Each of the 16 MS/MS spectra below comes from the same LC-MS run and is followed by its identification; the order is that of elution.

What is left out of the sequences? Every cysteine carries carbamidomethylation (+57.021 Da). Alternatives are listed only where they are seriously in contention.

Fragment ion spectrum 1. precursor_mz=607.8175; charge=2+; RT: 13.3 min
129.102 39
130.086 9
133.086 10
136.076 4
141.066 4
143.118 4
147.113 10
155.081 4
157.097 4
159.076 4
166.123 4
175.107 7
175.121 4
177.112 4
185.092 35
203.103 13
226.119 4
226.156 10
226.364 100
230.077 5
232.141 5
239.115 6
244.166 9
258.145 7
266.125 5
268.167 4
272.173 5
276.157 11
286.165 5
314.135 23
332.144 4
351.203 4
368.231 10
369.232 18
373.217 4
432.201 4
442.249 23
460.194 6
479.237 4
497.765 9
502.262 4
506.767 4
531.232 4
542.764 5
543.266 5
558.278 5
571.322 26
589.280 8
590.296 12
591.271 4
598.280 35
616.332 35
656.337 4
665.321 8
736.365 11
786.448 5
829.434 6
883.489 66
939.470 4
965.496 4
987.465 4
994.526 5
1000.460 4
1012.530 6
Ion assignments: 147.113 [y1 +K]; 276.157 [y2 +E]; 616.332 [y5 +PKD]; 786.448 [y7 +GI]; 883.489 [y8 +P]; 442.249 [y8 2+]; 1012.530 [y9 +E]; 506.767 [y9 2+]; 203.103 [b2 +TT]; 332.144 [b3 +E]; 939.470 [b9]; 129.102 [y1-H2O]; 130.086 [y1-NH3]; 258.145 [y2-H2O]; 994.526 [y9-H2O]; 497.765 [y9-H2O 2+]; 185.092 [b2-H2O]; 314.135 [b3-H2O]; 175.107 [a2]; 268.167 [internal PGI]
What it could be: {"TTEPGIPKDEK": "99%"}
Elemental formula: C52H87N13O20
Theoretical neutral mass: 1213.6190 Da
Error: +1.2 ppm

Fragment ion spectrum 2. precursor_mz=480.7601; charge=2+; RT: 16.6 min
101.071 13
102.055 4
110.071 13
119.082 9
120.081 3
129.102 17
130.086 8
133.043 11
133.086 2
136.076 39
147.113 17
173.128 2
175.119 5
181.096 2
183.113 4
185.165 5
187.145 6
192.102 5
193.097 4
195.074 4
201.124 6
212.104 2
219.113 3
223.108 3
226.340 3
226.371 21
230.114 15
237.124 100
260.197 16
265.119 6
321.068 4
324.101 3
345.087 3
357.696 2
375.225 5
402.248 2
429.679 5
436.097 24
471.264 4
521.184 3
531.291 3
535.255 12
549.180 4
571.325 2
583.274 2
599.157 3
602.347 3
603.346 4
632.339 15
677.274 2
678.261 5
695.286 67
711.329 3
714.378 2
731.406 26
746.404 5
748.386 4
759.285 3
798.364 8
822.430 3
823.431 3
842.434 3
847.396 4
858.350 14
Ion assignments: 175.119 [y1 +R]; 402.248 [y3 +LN]; 531.291 [y4 +E]; 632.339 [y5 +T]; 731.406 [y6 +V]; 230.114 [b2 +TQ]; 714.378 [y6-NH3]; 357.696 [y6-NH3 2+]; 842.434 [y7-NH3]; 212.104 [b2-H2O]; 101.071 [immonium Q]; 102.055 [immonium E]
What it could be: {"TQVTELNR": "90%"}
Elemental formula: C39H69N13O15
Theoretical neutral mass: 959.5036 Da
Error: +2.1 ppm
Looks chimeric with: TYCCDLK (2+, m/z 480.20): 147.113 [y1]; 260.197 [y2]; 265.119 [b2]; 375.225 [y3]; 535.255 [y4]; 695.286 [y5]; 858.350 [y6]

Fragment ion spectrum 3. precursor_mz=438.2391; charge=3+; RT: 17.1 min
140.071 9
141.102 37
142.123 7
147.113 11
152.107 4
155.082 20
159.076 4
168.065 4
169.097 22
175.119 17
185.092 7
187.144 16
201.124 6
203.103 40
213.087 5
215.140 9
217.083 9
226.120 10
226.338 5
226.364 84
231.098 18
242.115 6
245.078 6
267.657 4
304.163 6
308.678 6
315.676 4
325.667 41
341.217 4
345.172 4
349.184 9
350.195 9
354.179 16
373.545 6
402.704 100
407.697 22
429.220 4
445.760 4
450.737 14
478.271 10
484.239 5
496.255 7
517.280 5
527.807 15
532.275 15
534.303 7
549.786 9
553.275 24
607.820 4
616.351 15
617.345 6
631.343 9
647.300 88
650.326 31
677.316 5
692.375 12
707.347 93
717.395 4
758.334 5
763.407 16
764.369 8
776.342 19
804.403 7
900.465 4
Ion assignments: 175.119 [y1 +R]; 534.303 [y4 +PVY]; 267.657 [y4 2+]; 763.407 [y7 +AAS]; 900.465 [y8 +H]; 450.737 [y8 2+]; 549.786 [y10 2+ +PT]; 215.140 [b2 +LT]; 692.375 [b7]; 517.280 [y4-NH3]; 187.144 [a2]
What it could be: {"LTPTHAASPVYR": "90%"}
Elemental formula: C59H93N17O17
Theoretical neutral mass: 1311.6935 Da
Error: +1.5 ppm

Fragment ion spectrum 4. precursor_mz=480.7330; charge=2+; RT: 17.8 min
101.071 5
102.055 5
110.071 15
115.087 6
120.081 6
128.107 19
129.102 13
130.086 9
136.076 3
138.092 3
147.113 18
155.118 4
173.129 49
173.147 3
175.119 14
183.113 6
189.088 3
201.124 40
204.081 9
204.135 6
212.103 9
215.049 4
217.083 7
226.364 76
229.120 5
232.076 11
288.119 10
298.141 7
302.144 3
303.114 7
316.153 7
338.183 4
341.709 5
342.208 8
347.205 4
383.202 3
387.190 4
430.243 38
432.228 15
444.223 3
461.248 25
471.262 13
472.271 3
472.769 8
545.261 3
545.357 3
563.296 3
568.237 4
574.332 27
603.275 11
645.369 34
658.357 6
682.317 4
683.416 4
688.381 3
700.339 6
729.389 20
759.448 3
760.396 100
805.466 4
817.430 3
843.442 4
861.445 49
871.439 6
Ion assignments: 175.119 [y1 +R]; 430.243 [y4 +PGT]; 545.261 [y5 +D]; 658.357 [y6 +L]; 729.389 [y7 +A]; 232.076 [b2 +AC]; 303.114 [b3 +A]; 204.081 [a2]
What it could be: {"ACALDPGTR": "90%"}
Elemental formula: C38H65N13O14S
Theoretical neutral mass: 959.4495 Da
Error: +2.1 ppm

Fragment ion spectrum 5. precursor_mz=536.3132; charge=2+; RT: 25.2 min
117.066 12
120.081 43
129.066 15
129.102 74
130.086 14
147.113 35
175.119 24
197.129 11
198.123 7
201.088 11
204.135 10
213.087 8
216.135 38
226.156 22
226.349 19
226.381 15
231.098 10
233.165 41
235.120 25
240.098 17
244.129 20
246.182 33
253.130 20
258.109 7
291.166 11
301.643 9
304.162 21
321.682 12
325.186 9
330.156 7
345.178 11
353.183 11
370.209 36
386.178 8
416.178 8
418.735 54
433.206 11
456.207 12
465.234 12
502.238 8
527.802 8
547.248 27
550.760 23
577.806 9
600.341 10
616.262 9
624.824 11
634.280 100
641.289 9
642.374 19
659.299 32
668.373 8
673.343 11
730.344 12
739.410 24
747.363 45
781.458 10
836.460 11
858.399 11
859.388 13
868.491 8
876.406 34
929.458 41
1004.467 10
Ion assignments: 147.113 [y1 +K]; 204.135 [y2 +G]; 291.166 [y3 +S]; 668.373 [b6]; 781.458 [b7 +L]; 868.491 [b8 +S]; 129.102 [y1-H2O]; 130.086 [y1-NH3]; 527.802 [precursor-NH3 2+]
What it could be: {"RPVSDLLSGK": "90%"}
Elemental formula: C46H82N14O15
Theoretical neutral mass: 1070.6084 Da
Error: +3.2 ppm

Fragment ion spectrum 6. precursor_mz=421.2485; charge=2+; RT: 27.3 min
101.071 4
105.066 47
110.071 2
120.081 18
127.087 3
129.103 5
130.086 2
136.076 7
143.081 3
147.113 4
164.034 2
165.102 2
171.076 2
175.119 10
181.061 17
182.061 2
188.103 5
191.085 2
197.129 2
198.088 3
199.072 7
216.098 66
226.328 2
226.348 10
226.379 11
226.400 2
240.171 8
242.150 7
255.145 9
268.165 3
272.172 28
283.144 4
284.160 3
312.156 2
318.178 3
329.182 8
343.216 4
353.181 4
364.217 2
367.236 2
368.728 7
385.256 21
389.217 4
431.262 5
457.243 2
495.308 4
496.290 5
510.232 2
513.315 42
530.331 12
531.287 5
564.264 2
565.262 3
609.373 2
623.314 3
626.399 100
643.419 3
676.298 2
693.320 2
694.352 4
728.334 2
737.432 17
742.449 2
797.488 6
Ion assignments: 175.119 [y1 +R]; 272.172 [y2 +P]; 385.256 [y3 +I]; 513.315 [y4 +Q]; 626.399 [y5 +L]; 216.098 [b2 +SQ]; 329.182 [b3 +L]; 457.243 [b4 +Q]; 255.145 [y2-NH3]; 495.308 [y4-H2O]; 496.290 [y4-NH3]; 609.373 [y5-NH3]; 737.432 [y6-NH3]; 198.088 [b2-H2O]; 199.072 [b2-NH3]; 312.156 [b3-NH3]; 188.103 [a2]; 242.150 [internal QL]; 101.071 [immonium Q]
What it could be: {"SQLQIPR": "99%"}
Elemental formula: C36H64N12O11
Theoretical neutral mass: 840.4818 Da
Error: +0.8 ppm

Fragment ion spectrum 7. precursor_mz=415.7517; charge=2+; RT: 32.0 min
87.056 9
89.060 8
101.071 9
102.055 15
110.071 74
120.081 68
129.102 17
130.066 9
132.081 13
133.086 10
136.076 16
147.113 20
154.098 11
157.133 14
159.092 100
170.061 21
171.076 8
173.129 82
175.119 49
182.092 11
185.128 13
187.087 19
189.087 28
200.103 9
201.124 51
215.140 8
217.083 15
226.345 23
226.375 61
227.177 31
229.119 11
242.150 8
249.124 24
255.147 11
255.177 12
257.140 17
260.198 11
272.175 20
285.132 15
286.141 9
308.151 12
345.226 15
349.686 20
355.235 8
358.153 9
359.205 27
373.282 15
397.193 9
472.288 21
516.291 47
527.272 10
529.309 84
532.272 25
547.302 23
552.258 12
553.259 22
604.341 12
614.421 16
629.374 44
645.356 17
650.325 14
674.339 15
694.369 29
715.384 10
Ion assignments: 147.113 [y1 +K]; 260.198 [y2 +L]; 373.282 [y3 +L]; 614.421 [y6 +AVA]; 217.083 [b2 +SE]; 129.102 [y1-H2O]; 189.087 [a2]; 102.055 [immonium E]
What it could be: {"SEAVALLK": "85%"}
Elemental formula: C37H67N9O12
Theoretical neutral mass: 829.4909 Da
Error: -2.5 ppm
Looks chimeric with: GGWGISPR (2+, m/z 415.22): 175.119 [y1]; 272.175 [y2]; 358.153 [b4]; 359.205 [y3]; 472.288 [y4]; 529.309 [y5]

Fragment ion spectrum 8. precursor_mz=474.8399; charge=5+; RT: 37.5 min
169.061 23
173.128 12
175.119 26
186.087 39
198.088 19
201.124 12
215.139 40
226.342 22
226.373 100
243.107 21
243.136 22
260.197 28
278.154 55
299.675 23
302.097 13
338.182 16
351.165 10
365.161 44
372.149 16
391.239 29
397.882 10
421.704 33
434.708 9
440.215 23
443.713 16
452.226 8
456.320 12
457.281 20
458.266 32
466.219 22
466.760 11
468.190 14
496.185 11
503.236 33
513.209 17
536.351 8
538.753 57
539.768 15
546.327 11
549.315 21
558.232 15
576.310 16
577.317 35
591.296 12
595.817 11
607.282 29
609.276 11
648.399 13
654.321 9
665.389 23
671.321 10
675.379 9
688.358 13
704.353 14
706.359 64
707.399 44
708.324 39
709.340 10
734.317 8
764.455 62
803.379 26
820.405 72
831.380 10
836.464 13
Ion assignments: 260.197 [y2 +LK]; 546.327 [y5 +TAN]; 675.379 [y6 +E]; 338.182 [y6 2+]; 595.817 [y10 2+]; 591.296 [y15 3+]; 452.226 [y19 5+]; 243.136 [b2 +LE]; 215.139 [a2]
What it could be: {"LEDQLHDLTDLHQHETANLK": "90%"}
Elemental formula: C101H160N30O36
Theoretical neutral mass: 2369.1612 Da
Error: +0.8 ppm

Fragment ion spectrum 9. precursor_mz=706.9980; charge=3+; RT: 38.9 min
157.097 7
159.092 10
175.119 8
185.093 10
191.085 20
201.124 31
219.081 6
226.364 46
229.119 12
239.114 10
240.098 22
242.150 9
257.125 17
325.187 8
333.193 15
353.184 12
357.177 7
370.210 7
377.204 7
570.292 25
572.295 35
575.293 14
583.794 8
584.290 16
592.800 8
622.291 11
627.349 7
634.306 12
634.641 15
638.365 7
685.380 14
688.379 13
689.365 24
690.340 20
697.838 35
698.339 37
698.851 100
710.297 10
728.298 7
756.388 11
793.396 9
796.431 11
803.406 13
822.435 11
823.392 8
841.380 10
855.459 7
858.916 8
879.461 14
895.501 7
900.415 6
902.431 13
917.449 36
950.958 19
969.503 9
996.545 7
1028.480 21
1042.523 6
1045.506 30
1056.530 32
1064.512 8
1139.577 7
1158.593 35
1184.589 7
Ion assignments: 638.365 [y6]; 796.431 [y8 +SA]; 895.501 [y9 +V]; 996.545 [y10 +T]; 793.396 [y15 2+]; 858.916 [y16 2+ +M]; 902.431 [y17 2+ +S]; 950.958 [y18 2+ +P]; 634.306 [y18 3+]; 219.081 [b2 +SM]; 191.085 [a2]; 634.641 [y18 3+ 13C]
What it could be: {"SMPSMGYMTHTVSAPSLHGK": "90%"}
Elemental formula: C90H143N25O28S3
Theoretical neutral mass: 2117.9697 Da
Error: +1.2 ppm
Looks chimeric with: QQIQNDLNQWK (2+, m/z 707.86): 257.125 [b2]; 333.193 [y2]; 370.210 [b3]; 575.293 [y4]; 688.379 [y5]; 803.406 [y6]; 917.449 [y7]; 1045.506 [y8]; 1158.593 [y9]

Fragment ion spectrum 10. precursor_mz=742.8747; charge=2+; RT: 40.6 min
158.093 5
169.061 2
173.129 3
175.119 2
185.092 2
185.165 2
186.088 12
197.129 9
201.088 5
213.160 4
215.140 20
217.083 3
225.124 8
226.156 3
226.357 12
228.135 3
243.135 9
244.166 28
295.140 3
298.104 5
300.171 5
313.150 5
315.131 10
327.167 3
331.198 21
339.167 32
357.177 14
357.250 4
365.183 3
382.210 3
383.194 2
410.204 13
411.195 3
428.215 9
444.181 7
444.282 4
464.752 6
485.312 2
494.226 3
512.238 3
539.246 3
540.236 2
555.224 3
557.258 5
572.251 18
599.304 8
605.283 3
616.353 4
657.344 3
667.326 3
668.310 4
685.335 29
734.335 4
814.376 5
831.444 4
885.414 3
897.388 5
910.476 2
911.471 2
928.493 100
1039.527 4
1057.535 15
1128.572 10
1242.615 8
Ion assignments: 244.166 [y2 +PK]; 357.250 [y3 +I]; 485.312 [y4 +Q]; 616.353 [y5 +M]; 831.444 [y7 +SQ]; 928.493 [y8 +P]; 464.752 [y8 2+]; 1057.535 [y9 +E]; 1128.572 [y10 +A]; 1242.615 [y11 +N]; 243.135 [b2 +EL]; 357.177 [b3 +N]; 428.215 [b4 +A]; 557.258 [b5 +E]; 226.156 [y2-H2O]; 910.476 [y8-H2O]; 911.471 [y8-NH3]; 1039.527 [y9-H2O]; 225.124 [b2-H2O]; 339.167 [b3-H2O]; 410.204 [b4-H2O]; 539.246 [b5-H2O]; 540.236 [b5-NH3]; 215.140 [a2]; 158.093 [internal NA-CO]; 185.092 [internal PS]; 186.088 [internal NA]; 201.088 [internal AE]; 228.135 [internal LN]; 295.140 [internal PSQ-H2O]; 313.150 [internal PSQ]; 315.131 [internal NAE]; 572.251 [internal PSQMQ]; 685.335 [internal PSQMQI]
What it could be: {"ELNAEPSQMQIPK": "99%"}
Elemental formula: C63H105N17O22S
Theoretical neutral mass: 1483.7341 Da
Error: +0.5 ppm

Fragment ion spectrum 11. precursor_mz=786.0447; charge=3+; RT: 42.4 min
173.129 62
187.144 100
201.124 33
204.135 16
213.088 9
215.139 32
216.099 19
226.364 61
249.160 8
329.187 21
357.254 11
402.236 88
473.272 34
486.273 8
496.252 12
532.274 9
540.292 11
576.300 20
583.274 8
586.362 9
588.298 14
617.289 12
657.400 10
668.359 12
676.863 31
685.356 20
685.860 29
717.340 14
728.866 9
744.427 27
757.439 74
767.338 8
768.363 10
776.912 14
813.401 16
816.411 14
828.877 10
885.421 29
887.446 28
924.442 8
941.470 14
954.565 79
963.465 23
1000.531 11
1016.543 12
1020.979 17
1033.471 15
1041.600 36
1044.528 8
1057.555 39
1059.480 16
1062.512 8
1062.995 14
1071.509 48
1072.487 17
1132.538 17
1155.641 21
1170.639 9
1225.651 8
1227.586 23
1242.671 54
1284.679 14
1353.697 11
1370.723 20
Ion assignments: 204.135 [y2 +GK]; 576.300 [y6]; 828.877 [y15 2+]; 885.421 [y16 2+ +L]; 963.465 [y18 2+ +GV]; 1020.979 [y19 2+ +D]; 1071.509 [y20 2+ +T]; 215.139 [b2 +TL]; 1062.995 [y20-NH3 2+]; 187.144 [a2]
What it could be: {"TLTDGVLDINHEQENTPSTSGK": "90%"}
Elemental formula: C97H158N28O40
Theoretical neutral mass: 2355.1190 Da
Error: -2.9 ppm
Looks chimeric with: TVQSNSPISALAPTGK (2+, m/z 785.93): 201.124 [b2]; 402.236 [y4]; 473.272 [y5]; 617.289 [b6]; 744.427 [y8]; 954.565 [y10]; 1041.600 [y11]; 1155.641 [y12]; 1242.671 [y13]; 1370.723 [y14]

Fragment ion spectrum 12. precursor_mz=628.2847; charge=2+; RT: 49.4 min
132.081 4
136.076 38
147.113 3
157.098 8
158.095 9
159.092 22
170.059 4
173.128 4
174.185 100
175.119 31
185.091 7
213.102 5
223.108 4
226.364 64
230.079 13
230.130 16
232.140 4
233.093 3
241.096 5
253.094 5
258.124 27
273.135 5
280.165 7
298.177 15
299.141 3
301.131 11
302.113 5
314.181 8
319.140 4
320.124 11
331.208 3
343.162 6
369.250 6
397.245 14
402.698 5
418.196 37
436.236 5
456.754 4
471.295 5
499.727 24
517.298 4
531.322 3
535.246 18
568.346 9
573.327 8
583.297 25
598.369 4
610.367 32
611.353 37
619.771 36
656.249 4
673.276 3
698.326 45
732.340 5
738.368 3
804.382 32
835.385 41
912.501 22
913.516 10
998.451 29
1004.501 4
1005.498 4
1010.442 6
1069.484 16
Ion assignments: 175.119 [y1 +R]; 436.236 [y3 +FN]; 583.297 [y4 +F]; 698.326 [y5 +D]; 835.385 [y6 +H]; 418.196 [y6 2+]; 998.451 [y7 +Y]; 499.727 [y7 2+]; 1069.484 [y8 +A]; 535.246 [y8 2+]; 258.124 [b2 +WA]; 673.276 [b5 +YHD]; 158.095 [y1-NH3]; 230.130 [a2]; 619.771 [precursor-NH3 2+]; 253.094 [internal HD]; 273.135 [internal YH-CO]; 301.131 [internal YH]; 136.076 [immonium Y]; 159.092 [immonium W]
What it could be: {"WAYHDFFNR": "99%"}
Elemental formula: C61H74N16O14
Theoretical neutral mass: 1254.5570 Da
Error: -1.7 ppm

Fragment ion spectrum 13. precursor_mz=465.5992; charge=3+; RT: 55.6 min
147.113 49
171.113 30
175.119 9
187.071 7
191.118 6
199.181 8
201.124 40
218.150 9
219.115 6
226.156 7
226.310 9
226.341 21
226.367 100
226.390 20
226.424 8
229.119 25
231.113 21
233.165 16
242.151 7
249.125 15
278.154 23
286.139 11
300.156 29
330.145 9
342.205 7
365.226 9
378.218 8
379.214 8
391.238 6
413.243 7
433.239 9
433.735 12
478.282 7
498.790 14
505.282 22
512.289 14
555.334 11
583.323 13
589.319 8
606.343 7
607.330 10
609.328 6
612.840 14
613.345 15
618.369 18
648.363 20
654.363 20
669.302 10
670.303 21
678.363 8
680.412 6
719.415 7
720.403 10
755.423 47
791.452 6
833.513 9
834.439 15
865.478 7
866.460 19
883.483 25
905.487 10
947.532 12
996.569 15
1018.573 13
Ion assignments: 147.113 [y1 +K]; 278.154 [y2 +M]; 391.238 [y3 +L]; 505.282 [y4 +N]; 618.369 [y5 +I]; 755.423 [y6 +H]; 378.218 [y6 2+]; 883.483 [y7 +Q]; 996.569 [y8 +L]; 498.790 [y8 2+]; 555.334 [y9 2+ +L]; 612.840 [y10 2+ +D]; 648.363 [y11 2+ +A]; 171.113 [b2 +VA]; 286.139 [b3 +D]; 866.460 [y7-NH3]; 433.735 [y7-NH3 2+]; 300.156 [internal ADL]; 342.205 [internal DLL]; 413.243 [internal ADLL]; 478.282 [internal HINL]; 613.345 [y10 2+ 13C]
What it could be: {"VADLLQHINLMK": "99%"}
Elemental formula: C62H107N17O17S
Theoretical neutral mass: 1393.7752 Da
Error: +0.4 ppm

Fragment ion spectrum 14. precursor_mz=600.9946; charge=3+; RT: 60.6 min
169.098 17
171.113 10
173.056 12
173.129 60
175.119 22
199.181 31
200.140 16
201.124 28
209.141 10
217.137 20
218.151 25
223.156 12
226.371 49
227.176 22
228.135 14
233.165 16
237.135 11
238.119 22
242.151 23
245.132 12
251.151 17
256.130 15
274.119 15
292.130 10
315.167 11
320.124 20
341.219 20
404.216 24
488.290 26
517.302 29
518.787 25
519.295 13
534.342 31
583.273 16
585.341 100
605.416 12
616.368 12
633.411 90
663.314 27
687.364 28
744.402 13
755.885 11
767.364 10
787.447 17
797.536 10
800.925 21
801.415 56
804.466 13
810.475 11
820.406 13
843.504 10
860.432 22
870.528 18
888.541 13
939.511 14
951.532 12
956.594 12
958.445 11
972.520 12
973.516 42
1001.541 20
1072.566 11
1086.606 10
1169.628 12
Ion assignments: 175.119 [y1 +R]; 804.466 [y7]; 951.532 [y8 +F]; 687.364 [y12 2+]; 800.925 [y14 2+ +NI]; 201.124 [b2 +SL]; 315.167 [b3 +N]; 173.129 [a2]
What it could be: {"SLNIAVDHFQLSTSLR": "90%"}
Elemental formula: C79H129N23O25
Theoretical neutral mass: 1799.9530 Da
Error: +5.0 ppm
Looks chimeric with: HIIGLVPASISEPPPFK (3+, m/z 601.35): 251.151 [b2]; 488.290 [y4]; 534.342 [b5]; 585.341 [y5]; 633.411 [b6]; 801.415 [y7]; 1072.566 [y10]; 1169.628 [y11]

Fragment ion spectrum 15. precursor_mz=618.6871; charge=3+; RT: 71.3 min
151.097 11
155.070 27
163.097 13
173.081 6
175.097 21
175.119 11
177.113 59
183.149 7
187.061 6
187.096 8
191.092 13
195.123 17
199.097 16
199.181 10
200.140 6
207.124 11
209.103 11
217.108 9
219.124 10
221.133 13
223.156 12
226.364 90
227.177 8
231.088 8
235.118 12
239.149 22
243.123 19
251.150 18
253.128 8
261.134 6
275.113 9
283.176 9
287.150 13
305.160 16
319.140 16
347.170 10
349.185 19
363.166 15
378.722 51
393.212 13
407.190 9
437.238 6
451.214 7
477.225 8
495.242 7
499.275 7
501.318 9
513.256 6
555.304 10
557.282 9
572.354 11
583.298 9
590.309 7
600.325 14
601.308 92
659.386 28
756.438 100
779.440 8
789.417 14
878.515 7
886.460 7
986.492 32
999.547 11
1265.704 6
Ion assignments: 175.119 [y1 +R]; 501.318 [y5]; 572.354 [y6 +A]; 659.386 [y7 +S]; 756.438 [y8 +P]; 378.722 [y8 2+]; 227.177 [b2 +IL]; 789.417 [b7]; 886.460 [b8 +P]; 999.547 [b9 +L]; 199.181 [a2]; 347.170 [internal FAQ]
What it could be: {"ILFAQSEPLVPSAAALAR": "99%"}
Elemental formula: C85H140N22O24
Theoretical neutral mass: 1853.0411 Da
Error: -0.9 ppm

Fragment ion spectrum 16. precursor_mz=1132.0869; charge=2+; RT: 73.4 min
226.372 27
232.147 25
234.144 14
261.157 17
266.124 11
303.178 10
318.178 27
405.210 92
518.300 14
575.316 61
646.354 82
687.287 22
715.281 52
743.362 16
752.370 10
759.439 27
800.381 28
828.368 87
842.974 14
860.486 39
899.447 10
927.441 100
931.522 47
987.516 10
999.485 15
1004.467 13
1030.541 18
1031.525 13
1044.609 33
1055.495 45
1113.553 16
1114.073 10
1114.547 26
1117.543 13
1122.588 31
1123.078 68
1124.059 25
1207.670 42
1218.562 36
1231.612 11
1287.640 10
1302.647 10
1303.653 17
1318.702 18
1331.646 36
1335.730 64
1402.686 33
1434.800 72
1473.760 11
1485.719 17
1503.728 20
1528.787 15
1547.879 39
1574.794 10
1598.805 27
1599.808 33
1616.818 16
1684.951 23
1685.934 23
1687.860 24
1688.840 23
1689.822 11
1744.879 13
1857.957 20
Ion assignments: 261.157 [y2 +NK]; 318.178 [y3 +G]; 405.210 [y4 +S]; 518.300 [y5 +I]; 575.316 [y6 +G]; 646.354 [y7 +A]; 759.439 [y8 +I]; 860.486 [y9 +T]; 931.522 [y10 +A]; 1044.609 [y11 +L]; 1207.670 [y12 +Y]; 1335.730 [y13 +Q]; 1434.800 [y14 +V]; 1547.879 [y15 +L]; 1684.951 [y16 +H]; 842.974 [y16 2+]; 1030.541 [y19 2+ +SCQ]; 715.281 [b6]; 828.368 [b7 +L]; 927.441 [b8 +V]; 1055.495 [b9 +Q]; 1218.562 [b10 +Y]; 1331.646 [b11 +L]; 1402.686 [b12 +A]; 1503.728 [b13 +T]; 752.370 [b13 2+]; 1616.818 [b14 +I]; 1687.860 [b15 +A]; 1744.879 [b16 +G]; 1857.957 [b17 +I]; 1318.702 [y13-NH3]; 1485.719 [b13-H2O]; 743.362 [b13-H2O 2+]; 1598.805 [b14-H2O]; 687.287 [a6]; 899.447 [a8]; 1303.653 [a11]; 1122.588 [precursor-H2O 2+]; 1123.078 [precursor-NH3 2+]; 266.124 [internal QH]; 1599.808 [b14-H2O 13C]
What it could be: {"TTSCQHLVQYLATIAGISGNK at M+1": "90%"}
Elemental formula: C97H160N28O32S
Theoretical neutral mass: 2261.1474 Da

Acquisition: Derived from Homo sapiens. The sample: strain: MCF7; material: cells; extract: pan-14-3-3 immunoprecipitation. Proteolytic enzyme: trypsin. These are HCD spectra acquired on Orbitrap Exploris 480.